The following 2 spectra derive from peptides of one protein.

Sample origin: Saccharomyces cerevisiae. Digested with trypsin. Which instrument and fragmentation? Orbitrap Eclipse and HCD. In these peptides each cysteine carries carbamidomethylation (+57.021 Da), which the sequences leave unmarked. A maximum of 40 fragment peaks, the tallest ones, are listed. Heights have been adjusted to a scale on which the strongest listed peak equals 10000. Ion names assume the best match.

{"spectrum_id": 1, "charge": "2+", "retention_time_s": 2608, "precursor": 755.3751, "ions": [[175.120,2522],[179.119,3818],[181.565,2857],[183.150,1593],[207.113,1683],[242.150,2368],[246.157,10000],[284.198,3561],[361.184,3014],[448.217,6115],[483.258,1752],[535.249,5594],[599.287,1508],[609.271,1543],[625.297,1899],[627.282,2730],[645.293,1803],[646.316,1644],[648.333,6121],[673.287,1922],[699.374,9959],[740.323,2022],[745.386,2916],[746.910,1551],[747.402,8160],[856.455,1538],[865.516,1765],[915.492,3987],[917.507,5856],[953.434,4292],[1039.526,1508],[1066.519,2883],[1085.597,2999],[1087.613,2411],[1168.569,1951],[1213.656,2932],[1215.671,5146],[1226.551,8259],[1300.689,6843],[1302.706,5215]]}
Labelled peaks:
m/z 175.12: y1 +R
m/z 246.16: y2 +A
m/z 625.30: y5 +YES
m/z 740.32: y6 +D
m/z 953.43: y8 +NV
m/z 1066.52: y9 +I
m/z 1226.55: y10 +C
m/z 284.20: b2 +IK[+42.0106]
Proposed sequence: IK[+42.0106]CINVDYESAR
Reliability: near certain

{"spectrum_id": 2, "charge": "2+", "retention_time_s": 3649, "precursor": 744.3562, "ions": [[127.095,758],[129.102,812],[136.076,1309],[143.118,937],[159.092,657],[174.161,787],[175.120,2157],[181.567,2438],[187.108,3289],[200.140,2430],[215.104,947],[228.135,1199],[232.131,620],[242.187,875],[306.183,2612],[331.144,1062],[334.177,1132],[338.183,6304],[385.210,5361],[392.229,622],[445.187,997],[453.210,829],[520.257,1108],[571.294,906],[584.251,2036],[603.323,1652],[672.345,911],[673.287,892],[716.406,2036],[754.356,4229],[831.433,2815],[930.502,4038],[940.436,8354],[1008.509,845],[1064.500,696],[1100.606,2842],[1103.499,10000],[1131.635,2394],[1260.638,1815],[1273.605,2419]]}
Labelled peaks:
m/z 175.12: y1 +R
m/z 338.18: y2 +Y
m/z 453.21: y3 +D
m/z 584.25: y4 +M
m/z 754.36: y5 +K[+42.0106]
m/z 940.44: y6 +W
m/z 1103.50: y7 +Y
m/z 1273.61: y8 +K[+42.0106]
m/z 215.10: b2 +DV
m/z 385.21: b3 +K[+42.0106]
m/z 187.11: a2
m/z 306.18: int(K[+42.0106]Y-CO)
m/z 334.18: int(K[+42.0106]Y)
m/z 520.26: int(K[+42.0106]YW)
m/z 136.08: immonium Y
m/z 143.12: immonium K(ac)
m/z 159.09: immonium W
Proposed sequence: DVK[+42.0106]YWK[+42.0106]MDYR
Reliability: very likely

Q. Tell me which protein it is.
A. Ubiquitin carboxyl-terminal hydrolase 15 (UBP15, P50101).

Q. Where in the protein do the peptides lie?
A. IKCINVDYESAR (323-334), DVKYWKMDYR (647-656).

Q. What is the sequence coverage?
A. 22 of 1230 residues; coverage 2%.